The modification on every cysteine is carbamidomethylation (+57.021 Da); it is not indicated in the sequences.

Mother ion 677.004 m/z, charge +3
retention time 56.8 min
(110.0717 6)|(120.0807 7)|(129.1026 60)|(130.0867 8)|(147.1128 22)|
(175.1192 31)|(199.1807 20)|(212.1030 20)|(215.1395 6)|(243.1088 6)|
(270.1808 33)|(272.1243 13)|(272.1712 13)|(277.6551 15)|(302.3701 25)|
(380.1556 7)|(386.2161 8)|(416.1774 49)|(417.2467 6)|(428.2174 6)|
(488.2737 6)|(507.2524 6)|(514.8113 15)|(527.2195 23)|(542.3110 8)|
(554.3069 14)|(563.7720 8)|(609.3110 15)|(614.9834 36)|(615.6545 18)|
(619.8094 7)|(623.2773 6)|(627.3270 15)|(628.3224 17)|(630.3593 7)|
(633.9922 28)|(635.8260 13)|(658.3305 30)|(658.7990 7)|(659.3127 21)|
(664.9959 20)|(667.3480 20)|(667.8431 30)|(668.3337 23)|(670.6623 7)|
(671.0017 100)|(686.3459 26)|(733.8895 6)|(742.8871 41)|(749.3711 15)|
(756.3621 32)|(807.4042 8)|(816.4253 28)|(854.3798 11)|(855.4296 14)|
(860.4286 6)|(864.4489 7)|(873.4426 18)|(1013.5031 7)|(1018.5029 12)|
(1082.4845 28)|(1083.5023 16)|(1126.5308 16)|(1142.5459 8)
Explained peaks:
* 175.12 = y1+ +R
* 417.25 = y3+ +IE
* 554.31 = y4+ +H
* 277.66 = y4++
* 756.36 = y6+ +SD
* 855.43 = y7+ +V
* 428.22 = y7++
* 1013.50 = y9+ +GT
* 507.25 = y9++
* 1142.55 = y10+ +E
* 635.83 = y11++ +K
* 686.35 = y12++ +T
* 742.89 = y13++ +I
* 816.43 = y14++ +F
* 873.44 = y15++ +N
* 614.98 = y16+++ +P
* 633.99 = y17+++ +G
* 658.33 = b6+
* 733.89 = y13-H2O++
* 807.40 = y14-H2O++
* 864.45 = y15-H2O++
* 380.16 = b4-H2O+
* 527.22 = b5-H2O+
* 628.32 = b12-H2O++
* 671.00 = parent-H2O+++
* 212.10 = internal PN
* 215.14 = internal IT
* 110.07 = Imm-H
* 120.08 = Imm-F
Candidates, best first:
1. EGPNFITKEGTVSDHIER (prob. 99%)
Monoisotopic mass: 2027.9912 Da | Share of listed intensity explained: 49% | Bonds covered: 14 of 17 | Protein match: Phosphorylase b kinase regulatory subunit beta (PHKB, Q93100) | Residues: 751-768 | Taxon: Homo sapiens | Order taken from the database: G10-T11, S13-D14, I16-E17

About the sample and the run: The sample derives from Homo sapiens. Recorded for this sample: material: cultured breast cancer cells. The digest was prepared with trypsin. These are HCD spectra.